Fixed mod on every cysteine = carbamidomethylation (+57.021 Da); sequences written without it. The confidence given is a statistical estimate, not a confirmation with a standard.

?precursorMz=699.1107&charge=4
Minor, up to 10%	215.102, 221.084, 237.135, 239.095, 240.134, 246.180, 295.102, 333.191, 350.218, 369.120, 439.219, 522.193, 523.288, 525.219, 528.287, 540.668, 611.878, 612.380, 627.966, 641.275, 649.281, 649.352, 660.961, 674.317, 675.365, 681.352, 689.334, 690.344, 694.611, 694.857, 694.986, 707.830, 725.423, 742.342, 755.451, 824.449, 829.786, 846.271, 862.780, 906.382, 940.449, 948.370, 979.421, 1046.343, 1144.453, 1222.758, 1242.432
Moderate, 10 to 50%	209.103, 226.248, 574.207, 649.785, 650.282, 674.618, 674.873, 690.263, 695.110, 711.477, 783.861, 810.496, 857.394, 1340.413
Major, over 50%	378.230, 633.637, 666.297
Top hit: AHDS[Phospho]EPEAEKPTAKPAGTGKPLIAAVK 0.90
Error: +1.0 ppm; Bonds covered: 9 of 26; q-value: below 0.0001; Observed mass: 2792.414 Da; Order not fixed by the main ion series: D3-E5, P6-E7, A8-E9, P11-K14, P15-K20, P21-A25, V26-K27
Peak annotations: 209.103 [b2]; 246.180 [y2]; 522.193 [b5-H3PO4]; 540.668 [y17³⁺]; 611.878 [y13²⁺]; 612.380 [y13²⁺ iso1]; 674.618 [parent-H3PO4⁴⁺]; 674.873 [parent-H3PO4⁴⁺ iso1]; 681.352 [y26⁴⁺]; 694.611 [parent-H2O⁴⁺]; 694.857 [parent-NH3⁴⁺]; 694.986 [b20³⁺]; 695.110 [parent-NH3⁴⁺ iso1]; 711.477 [y7]; 725.423 [y22³⁺]; 810.496 [y17²⁺]; 846.271 [b7]; 948.370 [b9-H3PO4]; 1046.343 [b9]; 1222.758 [y13]

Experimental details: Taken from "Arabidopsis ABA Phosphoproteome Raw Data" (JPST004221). The sample analysed here came from Arabidopsis thaliana. Recorded for this sample: strain: Col-0; genotype: wild type; material: root; treatment: abscisic acid (ABA); dose: 50 µM; time: 0 min; extract: phosphopeptide enrichment (HAMMOC). Proteins were digested with trypsin. Acquisition details: instrument Q Exactive, fragmentation HCD.